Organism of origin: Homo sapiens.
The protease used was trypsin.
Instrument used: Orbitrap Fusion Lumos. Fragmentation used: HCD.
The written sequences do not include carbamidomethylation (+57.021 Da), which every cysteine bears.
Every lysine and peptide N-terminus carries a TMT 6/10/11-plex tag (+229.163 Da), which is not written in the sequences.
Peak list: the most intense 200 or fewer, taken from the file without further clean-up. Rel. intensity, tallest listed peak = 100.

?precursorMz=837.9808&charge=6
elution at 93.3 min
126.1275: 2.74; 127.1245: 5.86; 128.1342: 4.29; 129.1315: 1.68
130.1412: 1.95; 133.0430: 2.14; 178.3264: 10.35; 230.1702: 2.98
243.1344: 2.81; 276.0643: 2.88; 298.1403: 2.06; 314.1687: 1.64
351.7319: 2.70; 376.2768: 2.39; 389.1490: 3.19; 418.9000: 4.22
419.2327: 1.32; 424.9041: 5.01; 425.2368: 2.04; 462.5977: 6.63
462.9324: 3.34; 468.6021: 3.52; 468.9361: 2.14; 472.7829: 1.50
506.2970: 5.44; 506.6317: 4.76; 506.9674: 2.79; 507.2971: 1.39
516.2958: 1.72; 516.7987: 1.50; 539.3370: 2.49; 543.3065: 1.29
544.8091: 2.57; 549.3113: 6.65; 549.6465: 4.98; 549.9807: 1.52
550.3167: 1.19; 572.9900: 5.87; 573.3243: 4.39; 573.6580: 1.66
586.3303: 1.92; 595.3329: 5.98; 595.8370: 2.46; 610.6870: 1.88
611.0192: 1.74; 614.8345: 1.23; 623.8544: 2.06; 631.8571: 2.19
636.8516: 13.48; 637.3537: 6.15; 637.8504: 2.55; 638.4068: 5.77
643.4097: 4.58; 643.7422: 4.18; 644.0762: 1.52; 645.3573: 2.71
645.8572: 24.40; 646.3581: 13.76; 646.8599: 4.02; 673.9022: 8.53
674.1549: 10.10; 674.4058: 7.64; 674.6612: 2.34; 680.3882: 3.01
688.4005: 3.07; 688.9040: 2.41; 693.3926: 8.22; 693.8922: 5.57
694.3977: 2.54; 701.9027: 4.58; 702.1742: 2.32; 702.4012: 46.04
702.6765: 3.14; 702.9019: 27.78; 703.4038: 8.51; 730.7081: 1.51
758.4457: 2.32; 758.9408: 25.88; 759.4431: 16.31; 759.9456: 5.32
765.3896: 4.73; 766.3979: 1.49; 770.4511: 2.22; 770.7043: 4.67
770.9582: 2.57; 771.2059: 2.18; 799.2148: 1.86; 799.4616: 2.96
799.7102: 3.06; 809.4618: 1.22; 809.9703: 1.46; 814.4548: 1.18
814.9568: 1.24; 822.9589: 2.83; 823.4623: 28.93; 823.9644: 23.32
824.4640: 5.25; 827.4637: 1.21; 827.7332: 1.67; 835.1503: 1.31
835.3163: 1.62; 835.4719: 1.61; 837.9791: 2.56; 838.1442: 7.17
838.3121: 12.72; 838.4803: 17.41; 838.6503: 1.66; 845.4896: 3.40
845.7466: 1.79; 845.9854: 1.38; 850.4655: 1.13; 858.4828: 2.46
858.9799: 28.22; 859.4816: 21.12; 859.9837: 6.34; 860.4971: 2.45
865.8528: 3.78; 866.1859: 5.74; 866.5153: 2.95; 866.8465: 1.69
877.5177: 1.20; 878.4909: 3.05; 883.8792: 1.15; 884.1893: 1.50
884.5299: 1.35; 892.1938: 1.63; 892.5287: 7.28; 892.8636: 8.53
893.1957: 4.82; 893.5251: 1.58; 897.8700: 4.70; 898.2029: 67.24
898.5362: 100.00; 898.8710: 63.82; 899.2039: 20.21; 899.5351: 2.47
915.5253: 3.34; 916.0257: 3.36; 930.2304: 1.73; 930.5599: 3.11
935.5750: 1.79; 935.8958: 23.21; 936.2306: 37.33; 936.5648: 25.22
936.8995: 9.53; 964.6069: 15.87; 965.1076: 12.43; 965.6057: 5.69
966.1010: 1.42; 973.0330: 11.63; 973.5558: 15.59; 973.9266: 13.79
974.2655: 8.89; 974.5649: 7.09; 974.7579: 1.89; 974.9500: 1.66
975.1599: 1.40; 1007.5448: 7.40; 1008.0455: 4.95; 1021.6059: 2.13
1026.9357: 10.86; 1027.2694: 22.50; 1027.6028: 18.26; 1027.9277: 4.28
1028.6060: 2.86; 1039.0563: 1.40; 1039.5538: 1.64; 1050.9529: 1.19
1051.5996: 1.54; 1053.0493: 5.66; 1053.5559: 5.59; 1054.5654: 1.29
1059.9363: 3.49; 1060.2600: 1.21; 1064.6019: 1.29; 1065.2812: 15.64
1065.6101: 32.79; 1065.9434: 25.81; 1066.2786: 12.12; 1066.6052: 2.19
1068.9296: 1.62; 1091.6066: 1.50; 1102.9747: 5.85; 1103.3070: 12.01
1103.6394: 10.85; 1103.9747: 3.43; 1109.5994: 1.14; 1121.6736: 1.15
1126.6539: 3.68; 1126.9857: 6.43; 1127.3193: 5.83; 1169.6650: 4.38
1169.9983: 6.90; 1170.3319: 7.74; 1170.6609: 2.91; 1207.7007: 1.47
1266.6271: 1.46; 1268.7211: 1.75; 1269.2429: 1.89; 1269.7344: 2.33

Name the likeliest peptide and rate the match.
KDGNASGTTLLEALDCILPPTRPTDKPLRLPLQDVYK, probability 99%

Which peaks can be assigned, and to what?
126.1275 → reporter
127.1245 → reporter
128.1342 → reporter
129.1315 → reporter
130.1412 → reporter
133.0430 → immonium C(cam)
230.1702 → intact tag
243.1344 → internal-LE
276.0643 → internal-DC
314.1687 → internal-LEA
351.7319 → b2^2
376.2768 → y1
389.1490 → internal-LDC
472.7829 → b5^2
516.2958 → b6^2
516.7987 → b6^2+i
539.3370 → y2
544.8091 → b7^2
549.3113 → internal-PPTRP
550.3167 → internal-PPTRP+i
586.3303 → b8-H2O^2
595.3329 → b8^2
595.8370 → b8^2+i
636.8516 → b9-H2O^2
637.3537 → b9-H2O^2+i
637.8504 → b9-H2O^2+2i
638.4068 → y3
643.4097 → y12^3
643.7422 → y12^3+i
644.0762 → y12^3+2i
645.8572 → b9^2
646.3581 → b9^2+i
646.8599 → b9^2+2i
693.3926 → b10-H2O^2
693.8922 → b10-H2O^2+i
694.3977 → b10-H2O^2+2i
702.4012 → b10^2
702.9019 → b10^2+i
703.4038 → b10^2+2i
758.9408 → b11^2
759.4431 → b11^2+i
759.9456 → b11^2+2i
814.4548 → b12-H2O^2
814.9568 → b12-H2O^2+i
823.4623 → b12^2
823.9644 → b12^2+i
824.4640 → b12^2+2i
835.1503 → parent-NH3^6
835.3163 → parent-NH3^6+i
837.9791 → parent^6
838.1442 → parent^6+i
838.3121 → parent^6+2i
838.4803 → parent^6+3i
850.4655 → b13-NH3^2
858.9799 → b13^2
859.4816 → b13^2+i
859.9837 → b13^2+2i
865.8528 → y18^3
866.1859 → y18^3+i
866.5153 → y18^3+2i
866.8465 → y18^3+3i
898.2029 → y19^3
898.5362 → y19^3+i
898.8710 → y19^3+2i
899.2039 → y19^3+3i
915.5253 → b14^2
916.0257 → b14^2+i
935.8958 → y20^3
936.2306 → y20^3+i
936.5648 → y20^3+2i
936.8995 → y20^3+3i
964.6069 → y12^2
965.1076 → y12^2+i
965.6057 → y12^2+2i
966.1010 → y12^2+3i
973.0330 → b15^2
1026.9357 → y22^3
1027.2694 → y22^3+i
1027.6028 → y22^3+2i
1053.0493 → b16^2
1053.5559 → b16^2+i
1065.2812 → y23^3
1065.6101 → y23^3+i
1065.9434 → y23^3+2i
1066.2786 → y23^3+3i
1102.9747 → y24^3
1103.3070 → y24^3+i
1103.6394 → y24^3+2i
1103.9747 → y24^3+3i
1109.5994 → b17^2
1126.6539 → y25^3
1126.9857 → y25^3+i
1127.3193 → y25^3+2i
1169.6650 → y26^3
1169.9983 → y26^3+i
1170.3319 → y26^3+2i
1170.6609 → y26^3+3i

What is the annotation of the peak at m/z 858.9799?
Ion b13^2 is the peak at m/z 858.9799: the first 13 residues (KDGNASGTTLLEA), charge 2+.

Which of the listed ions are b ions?
b2, b5, b6, b7, b8, b9, b10, b11, b12, b13, b14, b15, b16 and b17.

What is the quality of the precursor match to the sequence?
The theoretical m/z is 837.9806, which gives an error of +0.2 ppm.

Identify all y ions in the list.
y1, y2, y3, y12, y18, y19, y20, y22, y23, y24, y25 and y26.